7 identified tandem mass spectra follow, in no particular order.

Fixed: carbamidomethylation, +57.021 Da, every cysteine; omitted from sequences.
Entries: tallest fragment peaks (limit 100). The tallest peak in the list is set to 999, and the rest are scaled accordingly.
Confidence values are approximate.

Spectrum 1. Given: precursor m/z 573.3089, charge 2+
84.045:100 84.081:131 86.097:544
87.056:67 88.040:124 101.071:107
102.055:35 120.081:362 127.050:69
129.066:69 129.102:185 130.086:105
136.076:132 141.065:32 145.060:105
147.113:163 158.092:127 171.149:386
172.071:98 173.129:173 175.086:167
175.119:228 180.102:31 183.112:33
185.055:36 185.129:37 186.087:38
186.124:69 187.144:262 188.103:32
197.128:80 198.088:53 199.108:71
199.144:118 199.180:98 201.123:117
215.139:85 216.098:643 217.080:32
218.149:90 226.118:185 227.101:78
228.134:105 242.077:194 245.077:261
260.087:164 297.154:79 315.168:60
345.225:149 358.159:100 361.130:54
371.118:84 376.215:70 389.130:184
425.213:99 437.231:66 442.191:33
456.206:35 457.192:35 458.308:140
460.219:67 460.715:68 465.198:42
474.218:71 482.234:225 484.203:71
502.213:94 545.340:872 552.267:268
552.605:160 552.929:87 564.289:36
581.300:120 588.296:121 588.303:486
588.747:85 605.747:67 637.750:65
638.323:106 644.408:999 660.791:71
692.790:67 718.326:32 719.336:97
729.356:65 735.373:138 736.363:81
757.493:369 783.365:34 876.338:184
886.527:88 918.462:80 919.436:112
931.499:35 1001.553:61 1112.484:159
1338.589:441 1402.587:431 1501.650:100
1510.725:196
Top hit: GSDELVSLGLR
Est. probability: 99%
Next best: none close
Error: -4.8 ppm; Precursor neutral mass: 1144.603 Da
Peaks accounted for: 644.408 y6 | 545.340 y5 | 86.097 imm. L/I | 757.493 y7 | 175.119 y1 | 242.077 b3-H2O | 389.130 b4 | 260.087 b3 | 345.225 y3 | 458.308 y4 | 158.092 y1-NH3 | 88.040 imm. D | 145.060 b2 | 84.045 imm. E-H2O | 358.159 internal DEL | 502.213 b5 | 886.527 y8 | 371.118 b4-H2O | 484.203 b5-H2O | 474.218 a5 | 127.050 b2-H2O | 1001.553 y9 | 102.055 imm. E

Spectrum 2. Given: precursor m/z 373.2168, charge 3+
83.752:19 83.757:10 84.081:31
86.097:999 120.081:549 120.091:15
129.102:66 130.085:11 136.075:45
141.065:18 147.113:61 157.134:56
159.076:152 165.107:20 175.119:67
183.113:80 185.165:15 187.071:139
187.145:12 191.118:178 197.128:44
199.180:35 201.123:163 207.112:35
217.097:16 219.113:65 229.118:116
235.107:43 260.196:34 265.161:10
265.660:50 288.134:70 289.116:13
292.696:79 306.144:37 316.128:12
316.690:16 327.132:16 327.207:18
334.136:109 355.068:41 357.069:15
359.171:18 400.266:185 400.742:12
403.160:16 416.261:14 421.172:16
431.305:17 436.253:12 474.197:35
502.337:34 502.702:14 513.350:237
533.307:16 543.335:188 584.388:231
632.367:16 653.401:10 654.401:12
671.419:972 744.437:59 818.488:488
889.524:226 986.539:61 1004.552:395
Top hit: LDAFSAIKPR
Est. probability: 99%
Next best: none close
Error: -0.5 ppm; Precursor neutral mass: 1116.629 Da
Peaks accounted for: 86.097 imm. L/I | 671.419 y6 | 120.081 imm. F | 818.488 y7 | 1004.552 y9 | 513.350 y4 | 584.388 y5 | 889.524 y8 | 400.266 y3 | 191.118 internal AF-CO | 201.123 a2 | 159.076 internal SA | 187.071 internal DA | 229.118 b2 | 292.696 y5(2+) | 288.134 internal AFS-H2O | 175.119 y1 | 219.113 internal AF | 986.539 y9-H2O | 235.107 internal FS | 306.144 internal AFS | 207.112 internal FS-CO | 84.081 imm. K-NH3 | 327.207 y6-H2O(2+) | 141.065 internal SA-H2O | 421.172 internal DAFS | 217.097 internal FS-H2O | 400.742 y7-H2O(2+)

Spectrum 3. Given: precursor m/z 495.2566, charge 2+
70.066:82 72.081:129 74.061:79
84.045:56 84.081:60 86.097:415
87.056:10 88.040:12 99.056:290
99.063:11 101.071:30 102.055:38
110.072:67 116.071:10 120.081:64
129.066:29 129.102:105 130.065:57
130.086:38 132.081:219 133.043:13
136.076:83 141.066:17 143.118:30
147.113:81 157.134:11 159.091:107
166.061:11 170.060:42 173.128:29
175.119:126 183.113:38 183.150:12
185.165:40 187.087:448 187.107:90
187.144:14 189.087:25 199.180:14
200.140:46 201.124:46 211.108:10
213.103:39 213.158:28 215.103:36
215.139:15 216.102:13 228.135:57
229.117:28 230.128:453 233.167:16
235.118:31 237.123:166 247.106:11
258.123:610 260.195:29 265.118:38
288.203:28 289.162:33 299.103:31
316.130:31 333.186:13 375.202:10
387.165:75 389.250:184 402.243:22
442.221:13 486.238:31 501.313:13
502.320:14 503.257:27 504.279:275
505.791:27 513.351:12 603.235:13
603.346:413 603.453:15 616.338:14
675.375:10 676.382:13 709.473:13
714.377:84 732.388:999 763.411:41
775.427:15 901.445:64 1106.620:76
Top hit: AWEVDTLR
Est. probability: 99%
Next best: none close
Error: +0.9 ppm; Precursor neutral mass: 988.499 Da
Peaks accounted for: 732.388 y6 | 258.123 b2 | 230.128 a2 | 86.097 imm. L/I | 603.346 y5 | 504.279 y4 | 389.250 y3 | 72.081 imm. V | 175.119 y1 | 159.091 imm. W | 187.107 internal VD-CO | 714.377 y6-H2O | 74.061 imm. T | 387.165 b3 | 901.445 y7-NH3 | 84.045 imm. E-H2O | 201.124 internal EV-CO | 102.055 imm. E | 215.103 internal VD | 316.130 internal WE | 486.238 b4 | 229.117 internal EV | 288.203 y2 | 215.139 internal TL | 187.144 internal TL-CO | 88.040 imm. D | 211.108 internal EV-H2O

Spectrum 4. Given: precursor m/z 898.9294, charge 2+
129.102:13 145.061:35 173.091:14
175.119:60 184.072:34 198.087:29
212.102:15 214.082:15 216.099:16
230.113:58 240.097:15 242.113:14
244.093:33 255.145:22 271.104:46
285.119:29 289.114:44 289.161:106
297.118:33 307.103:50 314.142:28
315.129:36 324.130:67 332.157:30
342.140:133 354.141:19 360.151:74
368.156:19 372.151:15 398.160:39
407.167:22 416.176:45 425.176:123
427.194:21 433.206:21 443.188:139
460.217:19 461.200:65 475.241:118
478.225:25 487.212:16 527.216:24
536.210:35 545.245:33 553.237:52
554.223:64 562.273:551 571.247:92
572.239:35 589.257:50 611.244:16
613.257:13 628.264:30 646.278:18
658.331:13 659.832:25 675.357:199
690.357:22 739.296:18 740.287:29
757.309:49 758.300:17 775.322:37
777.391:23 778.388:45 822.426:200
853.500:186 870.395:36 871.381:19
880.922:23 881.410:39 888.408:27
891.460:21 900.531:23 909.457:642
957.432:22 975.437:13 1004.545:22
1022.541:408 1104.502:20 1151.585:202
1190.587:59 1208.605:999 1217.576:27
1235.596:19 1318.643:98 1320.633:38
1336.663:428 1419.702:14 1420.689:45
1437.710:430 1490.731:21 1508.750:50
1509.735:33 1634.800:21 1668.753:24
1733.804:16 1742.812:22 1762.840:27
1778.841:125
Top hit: GSGSATQGEISFISWNR
Est. probability: 99%
Next best: none close
Error: -2.6 ppm; Precursor neutral mass: 1795.844 Da
Peaks accounted for: 1208.605 y10 | 909.457 y7 | 562.273 y4 | 1437.710 y12 | 1336.663 y11 | 1022.541 y8 | 1151.585 y9 | 822.426 y6 | 675.357 y5 | 443.188 b6-H2O | 342.140 b5-H2O | 475.241 y3 | 289.161 y2 | 1318.643 y11-H2O | 571.247 b7-H2O | 360.151 b5 | 461.200 b6 | 175.119 y1 | 1190.587 y10-H2O | 230.113 internal TQ | 1508.750 y13 | 589.257 b7 | 757.309 b9-H2O | 271.104 b4-H2O | 416.176 internal TQGE | 1420.689 y12-NH3 | 289.114 b4 | 775.322 b9 | 315.129 internal QGE | 870.395 b10-H2O | 145.061 b2 | 184.072 b3-H2O | 545.245 y4-NH3 | 297.118 internal QGE-H2O | 628.264 b8-H2O | 332.157 a5 | 198.087 internal GSA-H2O | 888.408 b10 | 1217.576 b13-H2O | 659.832 y11-H2O(2+) | 957.432 b11-H2O | 433.206 a6 | 1490.731 y13-H2O | 1634.800 y15-H2O | 1104.502 b12-H2O | 1235.596 b13 | 871.381 b10-NH3 | 646.278 b8 | 758.300 b9-NH3 | 216.099 internal GSA | 212.102 internal TQ-H2O | 173.091 internal AT | 1419.702 y12-H2O | 975.437 b11 | 658.331 y5-NH3

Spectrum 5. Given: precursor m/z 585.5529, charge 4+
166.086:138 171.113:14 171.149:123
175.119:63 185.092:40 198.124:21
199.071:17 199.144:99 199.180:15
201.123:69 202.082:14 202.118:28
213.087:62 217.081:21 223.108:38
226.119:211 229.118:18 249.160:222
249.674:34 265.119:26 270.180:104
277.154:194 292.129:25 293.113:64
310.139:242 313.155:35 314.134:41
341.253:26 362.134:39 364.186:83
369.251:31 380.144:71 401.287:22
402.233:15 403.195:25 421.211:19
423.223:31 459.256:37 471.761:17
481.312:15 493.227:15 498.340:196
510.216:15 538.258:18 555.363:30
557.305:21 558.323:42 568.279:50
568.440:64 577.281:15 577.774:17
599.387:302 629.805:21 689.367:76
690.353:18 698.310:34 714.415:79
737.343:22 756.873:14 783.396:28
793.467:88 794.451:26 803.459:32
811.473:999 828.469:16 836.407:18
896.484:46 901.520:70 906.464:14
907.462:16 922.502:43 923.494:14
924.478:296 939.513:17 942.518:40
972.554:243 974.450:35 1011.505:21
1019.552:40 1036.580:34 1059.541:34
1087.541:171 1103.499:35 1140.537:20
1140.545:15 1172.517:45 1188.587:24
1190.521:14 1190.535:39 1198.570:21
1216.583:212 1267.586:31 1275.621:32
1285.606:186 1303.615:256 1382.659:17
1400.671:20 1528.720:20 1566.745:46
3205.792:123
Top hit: DKEHSTIIYESPQPDTPLLR
Est. probability: 99%
Next best: none close
Error: +0.9 ppm; Precursor neutral mass: 2338.182 Da
Peaks accounted for: 811.473 y7 | 599.387 y5 | 924.478 b8 | 1303.615 b11 | 249.160 internal IY-CO | 1216.583 b10 | 226.119 b2-H2O | 498.340 y4 | 277.154 internal IY | 1285.606 b11-H2O | 1087.541 b9 | 714.415 y6 | 380.144 internal YES | 293.113 internal YE | 175.119 y1 | 213.087 internal PD | 896.484 a8 | 922.502 y8-NH3 | 314.134 internal ESP | 1019.552 y9-NH3 | 185.092 internal SP | 362.134 internal YES-H2O | 1059.541 a9 | 249.674 y4(2+) | 1036.580 y9 | 698.310 b6 | 1275.621 a11 | 265.119 internal YE-CO | 1188.587 a10 | 401.287 y3 | 1198.570 b10-H2O | 217.081 internal ES | 1528.720 b13 | 1400.671 b12 | 1382.659 b12-H2O | 199.071 internal ES-H2O | 907.462 b8-H2O isotope | 481.312 y4-NH3 | 493.227 internal IYES | 906.464 b8-H2O

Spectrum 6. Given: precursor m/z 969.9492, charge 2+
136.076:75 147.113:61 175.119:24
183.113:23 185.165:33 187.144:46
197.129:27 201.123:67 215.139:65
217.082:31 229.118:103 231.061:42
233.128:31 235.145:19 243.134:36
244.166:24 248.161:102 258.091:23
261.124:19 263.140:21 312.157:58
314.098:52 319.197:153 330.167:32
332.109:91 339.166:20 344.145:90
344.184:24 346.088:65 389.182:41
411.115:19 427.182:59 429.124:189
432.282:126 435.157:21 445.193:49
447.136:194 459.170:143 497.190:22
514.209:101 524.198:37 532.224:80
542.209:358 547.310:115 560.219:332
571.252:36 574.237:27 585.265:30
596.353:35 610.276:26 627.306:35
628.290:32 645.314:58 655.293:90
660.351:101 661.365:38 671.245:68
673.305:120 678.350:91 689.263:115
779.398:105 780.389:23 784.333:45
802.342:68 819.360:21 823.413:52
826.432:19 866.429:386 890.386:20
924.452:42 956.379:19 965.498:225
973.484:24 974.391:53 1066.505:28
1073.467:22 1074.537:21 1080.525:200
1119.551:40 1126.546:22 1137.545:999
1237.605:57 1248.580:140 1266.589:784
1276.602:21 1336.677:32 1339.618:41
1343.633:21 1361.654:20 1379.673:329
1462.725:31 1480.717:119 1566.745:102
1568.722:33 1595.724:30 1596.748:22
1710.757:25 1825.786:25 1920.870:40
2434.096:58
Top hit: IDDDTLEGDVSTMDLATK
Est. probability: 99%
Next best: none close
Error: +3.2 ppm; Precursor neutral mass: 1937.884 Da
Peaks accounted for: 1137.545 y11 | 1266.589 y12 | 866.429 y8 | 542.209 b5-H2O | 560.219 b5 | 1379.673 y13 | 965.498 y9 | 1080.525 y10 | 447.136 internal DDDT | 319.197 y3 | 459.170 b4 | 1248.580 y12-H2O | 432.282 y4 | 673.305 b6 | 1480.717 y14 | 547.310 y5 | 779.398 y7 | 229.118 b2 | 248.161 y2 | 332.109 internal DDT | 678.350 y6 | 655.293 b6-H2O | 344.145 b3 | 532.224 a5 | 802.342 b7 | 201.123 a2 | 346.088 internal DDD | 215.139 internal TL | 147.113 y1 | 312.157 internal DTL-H2O | 974.391 b9 | 314.098 internal DDT-H2O | 445.193 internal DDTL | 187.144 internal TL-CO | 784.333 b7-H2O | 231.061 internal DD | 243.134 internal LE | 330.167 internal DTL | 217.082 internal DT | 197.129 internal TL-H2O | 1825.786 y17 | 344.184 internal TLE | 1073.467 b10 | 435.157 internal STMD | 1361.654 y13-H2O | 956.379 b9-H2O

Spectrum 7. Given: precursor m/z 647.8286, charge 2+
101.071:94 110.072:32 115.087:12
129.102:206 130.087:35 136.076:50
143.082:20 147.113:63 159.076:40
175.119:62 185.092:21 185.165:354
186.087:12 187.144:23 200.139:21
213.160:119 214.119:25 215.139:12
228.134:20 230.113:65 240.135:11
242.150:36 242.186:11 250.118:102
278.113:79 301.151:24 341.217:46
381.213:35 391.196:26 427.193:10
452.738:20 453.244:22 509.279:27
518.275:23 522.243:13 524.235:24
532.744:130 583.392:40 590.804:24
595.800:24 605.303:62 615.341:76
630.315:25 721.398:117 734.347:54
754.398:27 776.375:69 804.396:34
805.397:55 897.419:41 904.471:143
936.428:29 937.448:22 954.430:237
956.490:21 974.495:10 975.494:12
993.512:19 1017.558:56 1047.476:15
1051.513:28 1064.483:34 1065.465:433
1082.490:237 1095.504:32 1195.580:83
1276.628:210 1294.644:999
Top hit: VIQGYESHSFK
Est. probability: 99%
Next best: none close
Error: +5.6 ppm; Precursor neutral mass: 1293.643 Da
Peaks accounted for: 1294.644 p | 1065.465 y9-NH3 | 185.165 a2 | 954.430 y8 | 1082.490 y9 | 129.102 y1-H2O | 532.744 y9-H2O(2+) | 213.160 b2 | 101.071 imm. Q | 1195.580 y10 | 147.113 y1 | 605.303 y5 | 734.347 y6 | 136.076 imm. Y | 341.217 b3 | 897.419 y7 | 242.150 internal IQ | 130.087 y1-NH3 | 381.213 y3 | 1064.483 y9-H2O | 110.072 imm. H | 936.428 y8-H2O | 518.275 y4 | 186.087 internal QG

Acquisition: The sample was taken from Arabidopsis thaliana. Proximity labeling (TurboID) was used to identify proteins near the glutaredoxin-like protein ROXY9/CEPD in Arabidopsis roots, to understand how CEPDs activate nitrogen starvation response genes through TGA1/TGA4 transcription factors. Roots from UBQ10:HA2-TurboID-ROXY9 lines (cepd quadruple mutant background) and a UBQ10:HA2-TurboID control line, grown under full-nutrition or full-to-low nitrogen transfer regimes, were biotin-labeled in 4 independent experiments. Digested with trypsin. Instrument for these spectra: Q Exactive HF. Fragments with a clear isotope pattern were recalculated as singly charged ions.